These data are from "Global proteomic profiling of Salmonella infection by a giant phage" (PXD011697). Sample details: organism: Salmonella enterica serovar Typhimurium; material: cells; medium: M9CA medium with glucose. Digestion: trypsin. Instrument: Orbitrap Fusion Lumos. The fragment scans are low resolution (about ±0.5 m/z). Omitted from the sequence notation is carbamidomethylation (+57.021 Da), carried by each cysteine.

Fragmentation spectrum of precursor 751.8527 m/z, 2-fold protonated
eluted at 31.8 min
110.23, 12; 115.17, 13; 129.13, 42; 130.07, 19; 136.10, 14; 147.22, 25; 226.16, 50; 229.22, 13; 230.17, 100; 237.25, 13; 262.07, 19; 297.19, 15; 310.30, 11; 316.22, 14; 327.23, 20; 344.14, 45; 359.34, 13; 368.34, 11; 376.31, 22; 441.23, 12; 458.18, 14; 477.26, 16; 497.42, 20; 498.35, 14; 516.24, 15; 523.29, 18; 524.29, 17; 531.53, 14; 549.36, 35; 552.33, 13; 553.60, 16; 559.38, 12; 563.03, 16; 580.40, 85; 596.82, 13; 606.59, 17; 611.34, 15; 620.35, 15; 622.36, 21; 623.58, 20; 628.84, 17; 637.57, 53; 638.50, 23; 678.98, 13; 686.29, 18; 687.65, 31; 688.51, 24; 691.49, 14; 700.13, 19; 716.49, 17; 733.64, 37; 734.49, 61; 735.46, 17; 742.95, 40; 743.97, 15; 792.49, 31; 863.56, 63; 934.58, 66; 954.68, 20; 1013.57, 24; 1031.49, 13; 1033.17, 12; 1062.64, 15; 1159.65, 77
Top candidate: NDNPQAASRPW[+3.9949]DK, fairly high
Mods: oxidation to kynurenine on W11; Theoretical neutral mass: 1501.6910 Da; Share of listed intensity explained: 47%; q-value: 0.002; Neutral mass: 1501.691 Da; Order taken from the database: N1-D2, S8-R9, P10-D12
Assignments: 129.13 = y1-H2O; 147.22 = y1; 230.17 = b2; 316.22 = a3; 327.23 = b3-NH3; 344.14 = b3; 441.23 = b4; 549.36 = y4; 552.33 = b5-NH3; 580.40 = y10^2; 622.36 = b6-H2O; 637.57 = y11^2; 742.95 = prec-H2O^2; 792.49 = y6; 863.56 = y7; 934.58 = y8; 1062.64 = y9; 1159.65 = y10